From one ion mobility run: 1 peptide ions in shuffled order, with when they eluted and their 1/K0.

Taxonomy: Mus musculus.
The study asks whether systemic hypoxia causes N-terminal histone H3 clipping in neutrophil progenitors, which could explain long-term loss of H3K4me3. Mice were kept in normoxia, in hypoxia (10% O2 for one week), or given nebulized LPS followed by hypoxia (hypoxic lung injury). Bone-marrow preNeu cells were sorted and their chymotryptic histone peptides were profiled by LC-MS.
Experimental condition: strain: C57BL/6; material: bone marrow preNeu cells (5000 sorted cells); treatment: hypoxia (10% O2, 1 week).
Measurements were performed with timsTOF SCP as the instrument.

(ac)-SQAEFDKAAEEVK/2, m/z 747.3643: 18.2 min, 1/K0 1.103